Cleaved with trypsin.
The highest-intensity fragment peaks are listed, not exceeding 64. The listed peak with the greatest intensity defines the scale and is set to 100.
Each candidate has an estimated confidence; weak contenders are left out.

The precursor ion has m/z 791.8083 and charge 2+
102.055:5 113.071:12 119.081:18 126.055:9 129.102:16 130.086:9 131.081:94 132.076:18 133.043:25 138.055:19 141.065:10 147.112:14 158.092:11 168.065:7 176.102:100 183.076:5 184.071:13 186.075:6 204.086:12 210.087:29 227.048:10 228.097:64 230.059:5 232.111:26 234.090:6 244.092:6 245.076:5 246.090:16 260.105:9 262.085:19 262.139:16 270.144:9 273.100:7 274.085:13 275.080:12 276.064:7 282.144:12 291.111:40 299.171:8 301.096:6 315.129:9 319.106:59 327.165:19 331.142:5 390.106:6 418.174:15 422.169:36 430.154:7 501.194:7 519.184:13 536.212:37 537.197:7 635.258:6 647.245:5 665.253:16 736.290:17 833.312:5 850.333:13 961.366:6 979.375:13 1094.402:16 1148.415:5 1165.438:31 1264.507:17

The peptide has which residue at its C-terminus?
That is lysine (K).

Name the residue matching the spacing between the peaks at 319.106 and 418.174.
The spacing of 99.068 matches valine (V), whose residue mass is 99.068.

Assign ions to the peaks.
147.112: y1, 262.139: y2, 422.169: y3, 536.212: y4, 665.253: y5, 736.290: y6, 850.333: y7, 979.375: y8, 1094.402: y9, 1165.438: y10, 1264.507: y11, 319.106: b2, 418.174: b3, 129.102: y1-H2O, 130.086: y1-NH3, 519.184: y4-NH3, 647.245: y5-H2O, 833.312: y7-NH3, 961.366: y8-H2O, 1148.415: y10-NH3, 301.096: b2-H2O, 131.081: a1, 291.111: a2, 232.111: int(C[+57.0215]V-CO), 244.092: int(EN), 245.076: int(DE), 260.105: int(C[+57.0215]V), 275.080: int(NC[+57.0215]), 276.064: int(C[+57.0215]D), 315.129: int(ENA), 331.142: int(C[+57.0215]VA), 390.106: int(NC[+57.0215]D), 430.154: int(ADEN), 102.055: imm E, 133.043: imm C(cam)

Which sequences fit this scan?
[+57.0215]-TC[+57.0215]VADENAENC[+57.0215]DK (85%)

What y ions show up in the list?
y1, y2, y3, y4, y5, y6, y7, y8, y9, y10 and y11.